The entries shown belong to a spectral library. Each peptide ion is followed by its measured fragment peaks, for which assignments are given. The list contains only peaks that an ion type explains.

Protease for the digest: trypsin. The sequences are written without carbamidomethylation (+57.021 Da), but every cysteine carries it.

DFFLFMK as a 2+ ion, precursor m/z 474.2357
[
235.107 517 [a2]
261.160 101 [internal FL]
263.105 200 [b2]
425.218 235 [y3]
538.315 201 [y4]
685.378 1000 [y5]
]
Certainty: probable

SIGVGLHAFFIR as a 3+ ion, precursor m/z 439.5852
[
120.083 64 [Imm-F]
157.096 48 [internal GV]
173.128 499 [a2]
201.122 64 [b2]
214.120 81 [internal GVG]
395.724 133 [y6++]
582.345 419 [y4]
653.380 516 [y5]
773.417 51 [y6-NH3]
790.437 548 [y6]
903.518 45 [y7]
960.542 103 [y8]
1116.637 1000 [y10]
]
Certainty: secure

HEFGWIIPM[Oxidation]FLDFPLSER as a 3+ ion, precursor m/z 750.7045
[
110.073 69 [Imm-H]
267.108 103 [b2]
601.331 473 [y5]
657.288 320 [b5]
748.393 441 [y6]
770.360 542 [b6]
863.423 441 [y7]
865.424 170 [b7-H2O]
883.443 1000 [b7]
976.524 229 [y8]
1123.558 446 [y9]
1270.616 135 [y10]
1303.673 171 [y11-CH4SO]
1367.669 350 [y11]
]
Certainty: secure

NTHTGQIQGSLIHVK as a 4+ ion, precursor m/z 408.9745
[
147.115 118 [y1]
383.240 506 [y3]
404.717 191 [precursor-NH3++++]
432.260 235 [y8-H2O++]
441.264 160 [y8++]
451.270 240 [internal SLIH]
493.225 235 [b5-H2O]
496.327 473 [y4]
511.233 206 [b5]
609.414 168 [y5]
621.277 191 [b6-H2O]
639.287 1000 [b6]
753.460 296 [y7]
864.499 487 [y8-NH3]
]
Certainty: secure

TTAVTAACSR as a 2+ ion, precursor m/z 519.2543
[
185.091 85 [b2-H2O]
203.102 56 [b2]
274.144 113 [b3]
373.212 107 [b4]
493.213 199 [y4]
564.258 425 [y5]
665.295 1000 [y6]
764.369 282 [y7]
835.407 770 [y8]
]
Certainty: secure